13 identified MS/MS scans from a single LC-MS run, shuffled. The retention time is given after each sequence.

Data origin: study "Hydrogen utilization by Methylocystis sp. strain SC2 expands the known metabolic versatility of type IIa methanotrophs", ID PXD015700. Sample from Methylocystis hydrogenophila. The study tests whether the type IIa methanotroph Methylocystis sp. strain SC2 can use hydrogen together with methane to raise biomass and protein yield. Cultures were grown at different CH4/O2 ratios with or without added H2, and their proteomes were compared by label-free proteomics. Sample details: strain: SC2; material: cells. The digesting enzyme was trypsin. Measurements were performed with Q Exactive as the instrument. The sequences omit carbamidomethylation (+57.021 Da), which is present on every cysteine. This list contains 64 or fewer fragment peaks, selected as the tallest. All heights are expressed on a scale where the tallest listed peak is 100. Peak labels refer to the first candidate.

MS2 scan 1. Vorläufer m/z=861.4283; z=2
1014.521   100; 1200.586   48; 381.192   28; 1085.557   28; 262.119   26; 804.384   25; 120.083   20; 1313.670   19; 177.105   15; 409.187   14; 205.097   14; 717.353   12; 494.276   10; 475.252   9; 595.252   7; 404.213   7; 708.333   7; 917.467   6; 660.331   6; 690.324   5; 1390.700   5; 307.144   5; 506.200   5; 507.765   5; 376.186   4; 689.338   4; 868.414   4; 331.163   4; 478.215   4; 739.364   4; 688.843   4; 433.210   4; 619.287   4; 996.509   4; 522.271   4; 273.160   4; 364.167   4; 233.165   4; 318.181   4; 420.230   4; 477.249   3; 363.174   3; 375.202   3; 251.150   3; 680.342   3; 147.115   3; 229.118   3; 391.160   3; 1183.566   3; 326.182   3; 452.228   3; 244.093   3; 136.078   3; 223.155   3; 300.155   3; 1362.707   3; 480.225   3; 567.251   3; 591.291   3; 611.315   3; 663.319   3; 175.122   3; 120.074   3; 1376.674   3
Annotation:
* 120.083 = immonium F
* 147.115 = y1
* 205.097 = b2
* 229.118 = int(ID)
* 262.119 = b3
* 300.155 = int(IDA)
* 318.181 = int(GFI)
* 376.186 = int(FID)
* 381.192 = a4
* 404.213 = y4
* 409.187 = b4
* 433.210 = int(GFID)
* 475.252 = y5
* 494.276 = a5
* 507.765 = y11^2
* 522.271 = b5
* 619.287 = b6-H2O
* 660.331 = y7
* 680.342 = a7
* 690.324 = b7-H2O
* 708.333 = b7
* 717.353 = y8
* 804.384 = y9
* 917.467 = y10
* 996.509 = y11-H2O
* 1014.521 = y11
* 1085.557 = y12
* 1183.566 = y13-NH3
* 1200.586 = y13
* 1313.670 = y14
Peptide: GFGFIDAPISGGQAGAEK
Match confidence: 99%
tR = 78.5 min

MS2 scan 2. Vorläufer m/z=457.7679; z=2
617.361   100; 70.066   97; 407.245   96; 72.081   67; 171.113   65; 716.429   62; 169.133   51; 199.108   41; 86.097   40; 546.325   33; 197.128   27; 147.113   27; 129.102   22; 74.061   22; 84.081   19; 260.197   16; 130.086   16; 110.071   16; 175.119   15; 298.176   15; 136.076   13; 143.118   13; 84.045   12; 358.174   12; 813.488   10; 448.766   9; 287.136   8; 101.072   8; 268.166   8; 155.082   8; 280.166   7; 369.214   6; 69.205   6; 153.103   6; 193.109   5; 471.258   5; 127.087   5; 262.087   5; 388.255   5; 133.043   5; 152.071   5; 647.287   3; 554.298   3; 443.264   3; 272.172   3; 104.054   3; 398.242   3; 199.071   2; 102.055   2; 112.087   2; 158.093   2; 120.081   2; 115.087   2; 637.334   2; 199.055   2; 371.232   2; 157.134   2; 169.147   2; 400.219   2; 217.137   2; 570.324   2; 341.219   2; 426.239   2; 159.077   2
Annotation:
* 70.066 = immonium P
* 72.081 = immonium V
* 74.061 = a1
* 84.045 = immonium Q-NH3
* 84.081 = immonium K-NH3
* 86.097 = immonium L/I
* 101.072 = immonium Q
* 129.102 = y1-H2O
* 130.086 = y1-NH3
* 147.113 = y1
* 159.077 = int(AS)
* 169.133 = int(PV-CO)
* 171.113 = a2
* 197.128 = int(PV)
* 199.108 = b2
* 260.197 = y2
* 268.166 = int(PVA)
* 280.166 = b3-H2O
* 287.136 = int(SAQ)
* 298.176 = b3
* 341.219 = a4
* 358.174 = int(ASAQ)
* 369.214 = b4
* 371.232 = y3-NH3
* 388.255 = y3
* 398.242 = y8-H2O^2
* 400.219 = int(SAQI)
* 407.245 = y8^2
* 448.766 = prec-H2O^2
* 546.325 = y5
* 617.361 = y6
* 637.334 = b7-H2O
* 716.429 = y7
* 813.488 = y8
Peptide: TPVASAQIK
Match confidence: 99%
tR = 25.3 min

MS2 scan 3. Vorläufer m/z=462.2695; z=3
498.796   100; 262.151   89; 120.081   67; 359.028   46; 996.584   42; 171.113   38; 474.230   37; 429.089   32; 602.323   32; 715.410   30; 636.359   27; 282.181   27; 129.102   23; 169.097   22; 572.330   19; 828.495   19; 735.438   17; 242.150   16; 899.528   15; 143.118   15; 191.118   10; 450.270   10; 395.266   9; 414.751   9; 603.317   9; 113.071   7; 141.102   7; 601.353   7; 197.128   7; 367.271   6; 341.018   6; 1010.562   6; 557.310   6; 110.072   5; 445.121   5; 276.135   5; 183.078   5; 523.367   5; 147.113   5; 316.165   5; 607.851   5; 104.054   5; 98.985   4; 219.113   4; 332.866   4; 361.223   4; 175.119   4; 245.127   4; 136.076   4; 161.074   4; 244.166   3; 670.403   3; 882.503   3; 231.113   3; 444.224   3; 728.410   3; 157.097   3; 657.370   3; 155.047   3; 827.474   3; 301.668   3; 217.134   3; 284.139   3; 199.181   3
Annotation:
* 120.081 = immonium F
* 141.102 = int(PA-CO)
* 143.118 = a2
* 169.097 = int(PA)
* 171.113 = b2
* 175.119 = y1
* 191.118 = int(AF-CO)
* 219.113 = int(AF)
* 242.150 = b3
* 245.127 = y2-NH3
* 262.151 = y2
* 276.135 = int(GAF)
* 282.181 = int(PAL)
* 301.668 = y5^2
* 316.165 = int(AFP)
* 395.266 = int(PALL)
* 414.751 = y7^2
* 450.270 = y8^2
* 474.230 = y4
* 498.796 = y9^2
* 557.310 = b6
* 572.330 = y10^2
* 602.323 = y5
* 607.851 = y11^2
* 636.359 = y12^2
* 715.410 = y6
* 828.495 = y7
* 882.503 = y8-NH3
* 899.528 = y8
* 996.584 = y9
Peptide: LGAFPALLKPDSR
Match confidence: 99%
tR = 71.9 min

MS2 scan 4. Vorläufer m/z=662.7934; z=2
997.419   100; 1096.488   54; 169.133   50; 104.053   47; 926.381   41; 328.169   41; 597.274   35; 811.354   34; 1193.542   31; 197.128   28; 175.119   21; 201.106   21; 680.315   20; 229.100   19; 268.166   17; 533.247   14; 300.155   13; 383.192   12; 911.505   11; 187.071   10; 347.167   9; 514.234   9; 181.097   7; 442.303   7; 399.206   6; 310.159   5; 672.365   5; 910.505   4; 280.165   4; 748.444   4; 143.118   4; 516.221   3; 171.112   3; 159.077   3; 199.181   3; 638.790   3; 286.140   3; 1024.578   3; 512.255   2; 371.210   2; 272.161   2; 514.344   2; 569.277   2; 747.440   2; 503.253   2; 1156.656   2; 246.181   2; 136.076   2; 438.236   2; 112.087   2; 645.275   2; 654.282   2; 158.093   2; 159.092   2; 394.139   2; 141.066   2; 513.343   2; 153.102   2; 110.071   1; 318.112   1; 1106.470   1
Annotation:
* 104.053 = immonium M
* 112.087 = immonium R-NH3
* 143.118 = int(VA-CO)
* 158.093 = y1-NH3
* 159.077 = int(AD-CO)
* 159.092 = immonium W
* 169.133 = int(PV-CO)
* 171.112 = int(VA)
* 175.119 = y1
* 187.071 = int(AD)
* 197.128 = int(PV)
* 201.106 = a2
* 229.100 = b2
* 268.166 = int(PVA)
* 286.140 = int(VAD)
* 310.159 = b3-H2O
* 318.112 = int(ADM)
* 328.169 = b3
* 347.167 = y3
* 371.210 = a4
* 383.192 = int(PVAD)
* 399.206 = b4
* 514.234 = b5
* 516.221 = y4-NH3
* 533.247 = y4
* 597.274 = y10^2
* 645.275 = b6
* 654.282 = prec-NH3^2
* 680.315 = y5
* 811.354 = y6
* 926.381 = y7
* 997.419 = y8
* 1096.488 = y9
* 1193.542 = y10
Peptide: MPVADMFWGDR
Match confidence: 99%
tR = 86.1 min

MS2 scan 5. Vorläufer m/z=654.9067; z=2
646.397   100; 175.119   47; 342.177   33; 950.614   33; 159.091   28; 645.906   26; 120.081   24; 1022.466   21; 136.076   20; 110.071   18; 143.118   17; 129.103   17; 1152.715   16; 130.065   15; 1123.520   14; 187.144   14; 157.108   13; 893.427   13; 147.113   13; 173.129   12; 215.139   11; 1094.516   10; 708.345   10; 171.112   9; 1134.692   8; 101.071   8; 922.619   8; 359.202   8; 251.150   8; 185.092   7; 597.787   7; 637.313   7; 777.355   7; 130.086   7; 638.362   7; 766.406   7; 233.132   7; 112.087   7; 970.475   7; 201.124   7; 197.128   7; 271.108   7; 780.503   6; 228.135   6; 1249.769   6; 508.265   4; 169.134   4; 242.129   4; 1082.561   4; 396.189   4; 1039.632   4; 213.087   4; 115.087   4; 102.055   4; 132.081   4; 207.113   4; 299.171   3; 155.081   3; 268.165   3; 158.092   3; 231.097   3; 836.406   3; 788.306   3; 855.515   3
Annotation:
* 101.071 = immonium Q
* 112.087 = immonium R-NH3
* 157.108 = y1-H2O
* 158.092 = y1-NH3
* 175.119 = y1
* 268.165 = int(GLP)
* 342.177 = y3-NH3
* 359.202 = y3
* 645.906 = prec-H2O^2
* 646.397 = prec-NH3^2
* 780.503 = b7
* 855.515 = y8
* 922.619 = a9
* 950.614 = b9
* 1039.632 = y10
* 1134.692 = b11
* 1152.715 = y11
Peptide: RLALQVVGLPSR
Match confidence: 99%
tR = 67.0 min

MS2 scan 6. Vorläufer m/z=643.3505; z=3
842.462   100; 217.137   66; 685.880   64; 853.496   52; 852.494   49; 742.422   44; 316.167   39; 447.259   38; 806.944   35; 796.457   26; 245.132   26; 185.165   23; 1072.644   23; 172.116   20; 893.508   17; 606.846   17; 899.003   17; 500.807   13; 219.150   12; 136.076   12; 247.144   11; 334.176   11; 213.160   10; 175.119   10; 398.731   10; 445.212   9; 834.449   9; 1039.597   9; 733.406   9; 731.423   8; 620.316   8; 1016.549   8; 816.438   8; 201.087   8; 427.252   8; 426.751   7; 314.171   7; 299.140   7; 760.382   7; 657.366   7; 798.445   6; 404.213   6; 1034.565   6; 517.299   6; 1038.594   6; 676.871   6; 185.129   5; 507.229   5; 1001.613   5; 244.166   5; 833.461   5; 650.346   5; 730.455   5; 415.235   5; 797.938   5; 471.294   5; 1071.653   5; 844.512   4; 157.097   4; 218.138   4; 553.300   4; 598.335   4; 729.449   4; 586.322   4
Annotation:
* 175.119 = y1
* 185.129 = int(LA)
* 201.087 = int(AE)
* 217.137 = a2
* 218.138 = a2 M+1
* 245.132 = b2
* 314.171 = int(LAE)
* 316.167 = b3
* 427.252 = int(LAEI)
* 445.212 = b4
* 500.807 = y8^2
* 598.335 = y10-NH3^2
* 606.846 = y10^2
* 657.366 = y11^2
* 676.871 = y12-H2O^2
* 685.880 = y12^2
* 731.423 = y6
* 742.422 = y13^2
* 797.938 = y14-H2O^2
* 798.445 = y14-H2O^2 M+1
* 806.944 = y14^2
* 833.461 = y15-H2O^2
* 842.462 = y15^2
* 899.003 = y16^2
Peptide: MLAEIGTPDRIPQFIAR
Match confidence: 99%
tR = 82.9 min

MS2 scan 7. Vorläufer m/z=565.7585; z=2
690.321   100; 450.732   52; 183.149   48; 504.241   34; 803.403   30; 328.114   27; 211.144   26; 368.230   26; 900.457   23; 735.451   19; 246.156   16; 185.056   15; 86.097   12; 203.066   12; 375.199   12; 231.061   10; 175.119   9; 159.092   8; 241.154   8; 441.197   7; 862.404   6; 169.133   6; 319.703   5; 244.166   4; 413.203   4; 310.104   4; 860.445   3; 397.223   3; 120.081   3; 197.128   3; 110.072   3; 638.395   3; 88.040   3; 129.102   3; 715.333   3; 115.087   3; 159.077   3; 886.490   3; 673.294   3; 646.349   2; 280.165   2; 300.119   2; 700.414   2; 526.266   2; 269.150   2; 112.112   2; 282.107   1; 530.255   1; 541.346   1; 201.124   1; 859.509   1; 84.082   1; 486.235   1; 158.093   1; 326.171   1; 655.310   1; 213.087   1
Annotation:
* 86.097 = immonium L/I
* 88.040 = a1
* 158.093 = y1-NH3
* 159.092 = immonium W
* 175.119 = y1
* 183.149 = int(PL-CO)
* 203.066 = a2
* 211.144 = int(PL)
* 213.087 = int(DP)
* 231.061 = b2
* 246.156 = y2
* 300.119 = a3
* 310.104 = b3-H2O
* 326.171 = int(DPL)
* 328.114 = b3
* 375.199 = y3
* 397.223 = int(PLW)
* 413.203 = a4
* 441.197 = b4
* 450.732 = y7^2
* 486.235 = y4-H2O
* 504.241 = y4
* 526.266 = int(PLWE)
* 655.310 = int(PLWEE)
* 673.294 = y5-NH3
* 690.321 = y5
* 803.403 = y6
* 900.457 = y7
Peptide: DDPLWEEAR
Match confidence: 99%
tR = 56.1 min

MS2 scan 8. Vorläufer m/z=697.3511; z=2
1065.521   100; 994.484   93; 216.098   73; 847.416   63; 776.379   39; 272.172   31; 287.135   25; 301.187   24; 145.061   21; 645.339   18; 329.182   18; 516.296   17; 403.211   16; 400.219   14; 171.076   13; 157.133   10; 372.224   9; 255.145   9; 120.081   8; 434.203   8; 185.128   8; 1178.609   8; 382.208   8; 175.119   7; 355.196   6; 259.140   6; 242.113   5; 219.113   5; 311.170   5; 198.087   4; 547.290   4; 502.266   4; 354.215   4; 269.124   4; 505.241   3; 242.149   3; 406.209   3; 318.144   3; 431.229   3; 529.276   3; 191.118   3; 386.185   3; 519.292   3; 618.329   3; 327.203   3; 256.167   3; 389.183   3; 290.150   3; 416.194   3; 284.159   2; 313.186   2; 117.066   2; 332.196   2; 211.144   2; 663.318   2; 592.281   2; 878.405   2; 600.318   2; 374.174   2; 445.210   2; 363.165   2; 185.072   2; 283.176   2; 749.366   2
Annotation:
* 117.066 = a2
* 120.081 = immonium F
* 145.061 = b2
* 157.133 = int(AI-CO)
* 175.119 = y1
* 185.128 = int(AI)
* 191.118 = int(AF-CO)
* 198.087 = b3-H2O
* 216.098 = b3
* 219.113 = int(AF)
* 242.149 = int(GAI)
* 255.145 = y2-NH3
* 256.167 = int(AIA)
* 272.172 = y2
* 290.150 = int(AFA)
* 301.187 = a4
* 311.170 = b4-H2O
* 313.186 = int(GAIA)
* 329.182 = b4
* 332.196 = int(IAF)
* 372.224 = a5
* 374.174 = int(MEL)
* 382.208 = b5-H2O
* 386.185 = y3-NH3
* 400.219 = b5
* 403.211 = y3
* 445.210 = int(AMEL)
* 516.296 = y4
* 519.292 = a6
* 529.276 = b6-H2O
* 547.290 = b6
* 600.318 = b7-H2O
* 618.329 = b7
* 645.339 = y5
* 749.366 = b8
* 776.379 = y6
* 847.416 = y7
* 878.405 = b9
* 994.484 = y8
* 1065.521 = y9
* 1178.609 = y10
Peptide: SGAIAFAMELMPR
Match confidence: 99%
tR = 104.7 min

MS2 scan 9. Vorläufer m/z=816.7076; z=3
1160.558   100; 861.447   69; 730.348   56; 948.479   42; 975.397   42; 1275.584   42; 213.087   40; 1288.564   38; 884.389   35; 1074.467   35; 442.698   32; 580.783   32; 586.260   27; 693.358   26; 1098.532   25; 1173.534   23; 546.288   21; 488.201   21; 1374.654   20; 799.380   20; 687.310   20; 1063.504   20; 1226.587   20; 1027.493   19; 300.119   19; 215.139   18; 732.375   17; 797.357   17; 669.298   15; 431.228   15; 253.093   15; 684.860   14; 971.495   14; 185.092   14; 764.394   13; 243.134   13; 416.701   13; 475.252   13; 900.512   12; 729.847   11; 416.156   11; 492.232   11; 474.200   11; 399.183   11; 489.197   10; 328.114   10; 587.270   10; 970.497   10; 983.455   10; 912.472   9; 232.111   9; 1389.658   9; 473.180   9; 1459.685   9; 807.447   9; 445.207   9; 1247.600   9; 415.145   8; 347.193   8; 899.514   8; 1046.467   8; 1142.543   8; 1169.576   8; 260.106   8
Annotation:
* 185.092 = int(SP)
* 213.087 = int(DP)
* 215.139 = int(LT)
* 232.111 = int(CV-CO)
* 253.093 = b2
* 260.106 = int(CV)
* 300.119 = int(PDS)
* 328.114 = int(DPD)
* 347.193 = y3
* 399.183 = b7-H2O^2
* 415.145 = int(DPDS)
* 416.156 = b3
* 431.228 = y8^2
* 473.180 = b4
* 474.200 = int(CVVD)
* 475.252 = y4
* 488.201 = b8^2
* 546.288 = y5
* 580.783 = y11^2
* 586.260 = b5
* 587.270 = b10^2
* 669.298 = b6-H2O
* 687.310 = b6
* 693.358 = y6
* 764.394 = y7
* 797.357 = b7-H2O
* 861.447 = y8
* 948.479 = y9
* 975.397 = b8
* 1046.467 = a9
* 1063.504 = y10
* 1074.467 = b9
* 1142.543 = y11-H2O
* 1160.558 = y11
* 1173.534 = b10
* 1275.584 = y12
* 1288.564 = b11
* 1374.654 = y13
Peptide: DHYGLTQCVVDPDSPAFAQAEK
Match confidence: 99%
tR = 67.5 min

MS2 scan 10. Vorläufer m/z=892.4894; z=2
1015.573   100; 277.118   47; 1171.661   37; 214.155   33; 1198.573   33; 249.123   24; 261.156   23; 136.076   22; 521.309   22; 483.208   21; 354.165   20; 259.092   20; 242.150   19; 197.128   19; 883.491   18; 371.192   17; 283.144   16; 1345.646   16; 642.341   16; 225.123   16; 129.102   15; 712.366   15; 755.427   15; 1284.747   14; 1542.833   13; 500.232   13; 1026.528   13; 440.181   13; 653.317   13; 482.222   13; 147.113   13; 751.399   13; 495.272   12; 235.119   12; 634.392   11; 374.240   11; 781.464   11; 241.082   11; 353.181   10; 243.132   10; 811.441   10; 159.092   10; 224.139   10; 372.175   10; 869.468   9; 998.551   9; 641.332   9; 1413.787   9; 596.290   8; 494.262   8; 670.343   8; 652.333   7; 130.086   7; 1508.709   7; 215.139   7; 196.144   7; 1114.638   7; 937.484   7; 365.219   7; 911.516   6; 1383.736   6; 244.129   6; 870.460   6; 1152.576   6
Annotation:
* 129.102 = y1-H2O
* 130.086 = y1-NH3
* 147.113 = y1
* 197.128 = int(VP)
* 214.155 = a2
* 215.139 = int(LE-CO)
* 224.139 = b2-H2O
* 225.123 = b2-NH3
* 235.119 = int(PH)
* 241.082 = int(EE-H2O)
* 242.150 = b2
* 243.132 = int(LE)
* 244.129 = y2-NH3
* 259.092 = int(EE)
* 261.156 = y2
* 353.181 = b3-H2O
* 354.165 = b3-NH3
* 371.192 = b3
* 372.175 = int(LEE)
* 374.240 = y3
* 482.222 = b4-H2O
* 483.208 = b4-NH3
* 495.272 = int(PHFI)
* 500.232 = b4
* 521.309 = y4
* 596.290 = b5-NH3
* 634.392 = y5
* 642.341 = int(PHFIF)
* 652.333 = b6-H2O
* 653.317 = b6-NH3
* 670.343 = b6
* 751.399 = b7-H2O
* 755.427 = int(PHFIFL)
* 781.464 = y6
* 883.491 = prec-H2O^2
* 998.551 = y8-NH3
* 1015.573 = y8
* 1114.638 = y9
* 1171.661 = y10
* 1284.747 = y11
* 1413.787 = y12
* 1542.833 = y13
Peptide: QLEELGVPHFIFLNK
Match confidence: 99%
Looks chimeric with: FEYFGDSQVAFEAFK [z=2] - b2 277.118, y3 365.219, b3 440.181, y4 494.262, y5 641.332, y6 712.366, y9 1026.528, y11 1198.573, y12 1345.646, y13 1508.709
tR = 95.1 min

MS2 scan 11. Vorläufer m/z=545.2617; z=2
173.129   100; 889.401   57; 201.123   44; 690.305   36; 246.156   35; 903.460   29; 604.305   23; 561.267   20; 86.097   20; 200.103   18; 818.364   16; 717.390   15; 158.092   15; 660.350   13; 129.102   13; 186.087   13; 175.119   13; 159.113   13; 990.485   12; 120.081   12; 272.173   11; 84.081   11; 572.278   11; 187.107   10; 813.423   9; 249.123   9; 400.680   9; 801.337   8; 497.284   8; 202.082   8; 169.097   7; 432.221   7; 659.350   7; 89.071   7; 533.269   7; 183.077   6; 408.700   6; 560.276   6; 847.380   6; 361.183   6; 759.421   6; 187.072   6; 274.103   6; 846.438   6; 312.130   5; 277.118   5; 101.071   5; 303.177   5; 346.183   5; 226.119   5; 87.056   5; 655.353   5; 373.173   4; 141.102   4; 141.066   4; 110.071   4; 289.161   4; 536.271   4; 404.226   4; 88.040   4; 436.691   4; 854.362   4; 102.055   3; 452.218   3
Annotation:
* 86.097 = immonium L/I
* 88.040 = immonium D
* 101.071 = immonium Q
* 102.055 = immonium E
* 158.092 = y1-NH3
* 173.129 = a2
* 175.119 = y1
* 187.072 = int(AD)
* 200.103 = int(AQ)
* 201.123 = b2
* 246.156 = y2
* 361.183 = y3
* 400.680 = y7-H2O^2
* 432.221 = y4
* 436.691 = y8-NH3^2
* 561.267 = y5
* 690.305 = y6
* 801.337 = y7-NH3
* 818.364 = y7
* 889.401 = y8
Peptide: SIAQEEADAR
Match confidence: 99%
Looks chimeric with: VSGEIAEQTR [z=2] - b2 187.107, b4 373.173, y3 404.226, y4 533.269, y5 604.305, y6 717.390, y8 903.460, y9 990.485
tR = 21.1 min

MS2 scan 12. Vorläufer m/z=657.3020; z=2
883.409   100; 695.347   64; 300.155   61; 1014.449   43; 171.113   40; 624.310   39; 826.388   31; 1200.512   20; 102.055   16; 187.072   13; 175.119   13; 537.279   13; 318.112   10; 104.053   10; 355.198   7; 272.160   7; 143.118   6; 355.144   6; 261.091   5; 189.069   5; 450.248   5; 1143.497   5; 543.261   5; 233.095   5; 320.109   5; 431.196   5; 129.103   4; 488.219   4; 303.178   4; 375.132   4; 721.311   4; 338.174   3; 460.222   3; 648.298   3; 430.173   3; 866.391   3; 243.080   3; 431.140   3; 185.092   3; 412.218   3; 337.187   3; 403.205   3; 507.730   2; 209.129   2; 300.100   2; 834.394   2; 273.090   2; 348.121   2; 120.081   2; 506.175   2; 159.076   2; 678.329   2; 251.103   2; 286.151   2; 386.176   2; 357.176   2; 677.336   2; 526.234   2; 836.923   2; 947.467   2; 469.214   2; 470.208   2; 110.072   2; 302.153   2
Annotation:
* 102.055 = immonium E
* 104.053 = immonium M
* 120.081 = immonium F
* 143.118 = a2
* 159.076 = int(AS)
* 171.113 = b2
* 175.119 = y1
* 187.072 = int(GE)
* 189.069 = int(MG)
* 233.095 = int(EM-CO)
* 243.080 = int(EM-H2O)
* 261.091 = int(EM)
* 272.160 = a3
* 286.151 = y2-NH3
* 300.100 = int(GEM-H2O)
* 300.155 = b3
* 303.178 = y2
* 318.112 = int(GEM)
* 320.109 = int(MGM)
* 375.132 = int(GEMG)
* 431.196 = b4
* 450.248 = y3
* 460.222 = a5
* 470.208 = b5-H2O
* 488.219 = b5
* 507.730 = y9^2
* 537.279 = y4
* 624.310 = y5
* 648.298 = prec-H2O^2
* 677.336 = y6-H2O
* 695.347 = y6
* 826.388 = y7
* 866.391 = y8-NH3
* 883.409 = y8
* 1014.449 = y9
* 1143.497 = y10
* 1200.512 = y11
Peptide: LGEMGMASSFQR
Match confidence: 99%
tR = 55.6 min

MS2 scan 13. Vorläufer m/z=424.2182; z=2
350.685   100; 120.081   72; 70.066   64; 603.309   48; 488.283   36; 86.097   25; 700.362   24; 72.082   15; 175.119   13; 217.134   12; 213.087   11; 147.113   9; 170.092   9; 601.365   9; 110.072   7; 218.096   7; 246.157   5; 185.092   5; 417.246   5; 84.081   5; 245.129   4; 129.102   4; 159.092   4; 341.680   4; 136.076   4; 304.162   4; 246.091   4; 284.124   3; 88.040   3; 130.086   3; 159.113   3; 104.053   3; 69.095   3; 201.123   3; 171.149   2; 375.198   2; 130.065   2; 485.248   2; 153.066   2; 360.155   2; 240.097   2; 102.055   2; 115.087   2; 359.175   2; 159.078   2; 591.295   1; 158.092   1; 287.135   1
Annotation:
* 70.066 = immonium P
* 86.097 = immonium L/I
* 88.040 = immonium D
* 102.055 = immonium E
* 120.081 = immonium F
* 158.092 = y1-NH3
* 175.119 = y1
* 185.092 = int(PD-CO)
* 213.087 = int(PD)
* 217.134 = a2
* 245.129 = b2
* 284.124 = int(PDA)
* 287.135 = y2-NH3
* 304.162 = y2
* 341.680 = y6-H2O^2
* 350.685 = y6^2
* 360.155 = b3
* 417.246 = y3
* 488.283 = y4
* 603.309 = y5
* 700.362 = y6
Peptide: FPDAIER
Match confidence: 99%
tR = 40.9 min